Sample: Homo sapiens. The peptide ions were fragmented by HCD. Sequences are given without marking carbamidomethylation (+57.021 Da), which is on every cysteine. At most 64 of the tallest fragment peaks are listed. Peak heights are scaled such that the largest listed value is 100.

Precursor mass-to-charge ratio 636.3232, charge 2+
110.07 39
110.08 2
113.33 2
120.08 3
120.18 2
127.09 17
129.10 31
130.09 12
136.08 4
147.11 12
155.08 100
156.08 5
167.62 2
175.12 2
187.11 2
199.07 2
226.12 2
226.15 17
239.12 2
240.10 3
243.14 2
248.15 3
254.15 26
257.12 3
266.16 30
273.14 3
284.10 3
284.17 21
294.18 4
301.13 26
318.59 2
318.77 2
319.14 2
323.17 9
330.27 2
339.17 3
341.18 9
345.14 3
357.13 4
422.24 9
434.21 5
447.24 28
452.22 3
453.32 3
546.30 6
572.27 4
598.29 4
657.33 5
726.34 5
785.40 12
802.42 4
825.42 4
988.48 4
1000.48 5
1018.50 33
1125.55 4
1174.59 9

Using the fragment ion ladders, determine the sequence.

The precursor is at m/z 636.3232, its charge is 2+, and its neutral mass is 1270.632 Da.

y series, C-terminal end first, starting from the mass of water plus a proton (19.018):
y1 147.11: +128.09 = K
y2 284.17: +137.06 = H
y3 447.24: +163.07 = Y
y4 546.30: +99.06 = V
y6 802.42: +256.12 = tentatively Q + Q
y8 1018.50: +216.08 = perhaps D + T, or E + S (order unknown)
y 1174.59: +156.09 = perhaps R, or G + V (order unknown)
MH+ exceeds the last y ion by 97.05, corresponding to P

b ladder, read from the N-terminal end, beginning with a proton (1.007):
b2 155.08: +154.07 = perhaps G + P (order unknown)
b3 254.15: +99.07 = V
b4 341.18: +87.03 = S
b6 598.29: +257.11 = perhaps A + W, or E + Q (order unknown)
b7 726.34: +128.05 = Q
b8 825.42: +99.08 = V
b9 988.48: +163.06 = Y
b10 1125.55: +137.07 = H
MH+ less water exceeds the last b ion by 128.08, corresponding to K

Joining the ladders at b 155.08 and y 1174.59: 57.02 = G
Joining the ladders at b 341.18 and y 802.42: 129.05 = E
Joining the ladders at b 598.29 and y 802.42: 128.06 = Q

The matching peptide is PGVSEQQVYHK; 1270.631 Da is its calculated mass.

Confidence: secure
Interpreted peaks:
110.07,imm H
127.09,a2
129.10,y1-H2O
130.09,y1-NH3
136.08,imm Y
147.11,y1
155.08,b2
187.11,int VS
226.15,a3
254.15,b3
257.12,int QQ
266.16,y2-H2O
273.14,int YH-CO
284.17,y2
301.13,int YH
323.17,b4-H2O
341.18,b4
345.14,int SEQ
447.24,y3
452.22,b5-H2O
546.30,y4
598.29,b6
657.33,y5-NH3
726.34,b7
785.40,y6-NH3
802.42,y6
825.42,b8
988.48,b9
1000.48,y8-H2O
1018.50,y8
1125.55,b10
1174.59,y10